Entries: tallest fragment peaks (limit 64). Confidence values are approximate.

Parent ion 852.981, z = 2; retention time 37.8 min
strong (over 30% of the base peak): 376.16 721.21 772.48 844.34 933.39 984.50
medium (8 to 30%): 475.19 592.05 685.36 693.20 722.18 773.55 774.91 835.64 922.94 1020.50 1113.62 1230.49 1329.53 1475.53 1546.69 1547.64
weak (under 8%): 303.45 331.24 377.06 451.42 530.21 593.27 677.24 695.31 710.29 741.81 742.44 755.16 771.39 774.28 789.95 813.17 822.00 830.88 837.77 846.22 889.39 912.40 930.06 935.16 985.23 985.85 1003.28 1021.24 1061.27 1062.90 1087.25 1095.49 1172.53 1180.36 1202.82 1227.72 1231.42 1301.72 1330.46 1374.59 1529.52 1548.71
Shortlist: {"[+229.1629]-TFNEPDSPIVK[+229.1629]": "very strong, 99%"}
Mods: a TMT 6/10/11-plex tag on the N-terminus and a TMT 6/10/11-plex tag on K11 | Molecular formula: C72[13C]8H127N15[15N]2O23 | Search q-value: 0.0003 | Protein: Bromodomain and WD repeat-containing protein 3 (BRWD3, Q6RI45) | Residues: 1219-1229
Peak labels: 331.24 is b1, 376.16 is y1, 377.06 is y1 isotope, 475.19 is y2, 592.05 is b3, 685.36 is y4, 693.20 is a4, 721.21 is b4, 722.18 is b4 isotope, 772.48 is y5, 773.55 is y5 isotope, 844.34 is precursor-H2O^2+, 933.39 is b6, 984.50 is y7, 1003.28 is b7-NH3, 1020.50 is b7, 1095.49 is y8-H2O, 1113.62 is y8, 1227.72 is y9, 1230.49 is b9, 1231.42 is b9 isotope, 1329.53 is b10, 1330.46 is b10 isotope, 1374.59 is y10

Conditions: The sample was prepared from Homo sapiens. The study introduces iDAPT, a combined transposase/peroxidase method that tags DNA and proteins at accessible chromatin, and uses iDAPT-MS to identify proteins bound to open chromatin. It was applied to human leukemia cell lines, including granulocytic differentiation of acute promyelocytic leukemia cells. Conditions are multiplexed by TMT labelling within each run. Experimental condition: material: nuclear lysate; extract: streptavidin enrichment of biotin-tagged chromatin proteins. The sample was digested using trypsin. The spectra come from LTQ Orbitrap, and fragmentation was by CID. Expect fragment mass errors of up to 0.5 m/z.